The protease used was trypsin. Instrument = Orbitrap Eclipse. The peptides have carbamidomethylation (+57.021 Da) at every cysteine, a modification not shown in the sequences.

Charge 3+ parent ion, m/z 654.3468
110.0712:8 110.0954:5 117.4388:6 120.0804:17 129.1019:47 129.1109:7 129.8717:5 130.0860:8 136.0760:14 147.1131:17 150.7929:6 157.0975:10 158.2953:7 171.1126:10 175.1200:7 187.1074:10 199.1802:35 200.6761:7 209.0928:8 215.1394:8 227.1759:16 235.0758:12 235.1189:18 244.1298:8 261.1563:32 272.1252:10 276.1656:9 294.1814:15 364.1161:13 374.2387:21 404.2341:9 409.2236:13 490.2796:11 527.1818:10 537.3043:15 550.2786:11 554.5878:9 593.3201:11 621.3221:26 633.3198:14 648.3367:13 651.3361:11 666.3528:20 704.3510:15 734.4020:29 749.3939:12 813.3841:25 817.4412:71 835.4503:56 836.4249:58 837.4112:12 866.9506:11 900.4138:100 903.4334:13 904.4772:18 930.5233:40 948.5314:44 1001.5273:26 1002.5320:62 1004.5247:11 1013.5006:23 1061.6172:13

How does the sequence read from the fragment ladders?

With a charge of 3+, the precursor at m/z 654.3468 amounts to 1960.019 Da as a neutral molecule.

y series, C-terminal end first, starting from the mass of water plus a proton (19.018):
y1 147.1131: +128.0953 = K
y2 261.1563: +114.0432 = N
y3 374.2387: +113.0824 = L/I
y4 537.3043: +163.0656 = Y
y5 666.3528: +129.0485 = E
y6 813.3841: +147.0313 = M(+15.99)
y7 900.4138: +87.0297 = S
y8 1013.5006: +113.0868 = L/I
End of the y ladder to MH+: 947.53 = a stretch of undetermined residues

b ladder, starting at 1.007 for a proton, read from the N-terminus:
b(n) 490.2796: +489.2723 = a stretch of undetermined residues
b(n) 621.3221: +131.0425 = M
b(n) 734.4020: +113.0799 = L/I
b(n) 835.4503: +101.0483 = T
b(n) 948.5314: +113.0811 = L/I
b(n) 1061.6172: +113.0858 = L/I

Reading, N- to C-terminus: <489.2723>MLTLLSM(ox)EYLNK (unresolved stretches are given as masses). Each L may be isoleucine.

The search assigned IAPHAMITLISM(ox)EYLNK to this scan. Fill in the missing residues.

489.2723: IAPHA, 489.270 by calculation
Peptide mass: 1960.016 Da (calculated).

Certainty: almost certain
Peak annotations: 900.41 (y7) | 817.44 (b8-H2O) | 835.45 (b8) | 129.10 (y1-H2O) | 948.53 (b9) | 930.52 (b9-H2O) | 199.18 (int(LI-CO)) | 261.16 (y2) | 734.40 (b7) | 621.32 (b6) | 813.38 (y6) | 1013.50 (y8) | 374.24 (y3) | 666.35 (y5) | 235.12 (int(PH)) | 147.11 (y1) | 227.18 (int(LI)) | 537.30 (y4) | 136.08 (imm Y) | 409.22 (b8-H2O²⁺) | 1061.62 (b10) | 364.12 (int(SM(ox)E)) | 235.08 (int(SM(ox))) | 593.32 (a6) | 550.28 (int(PHAMI)) | 490.28 (b5) | 527.18 (int(SM(ox)EY)) | 110.07 (imm H) | 244.13 (y2-NH3) | 130.09 (y1-NH3) | 215.14 (int(IT))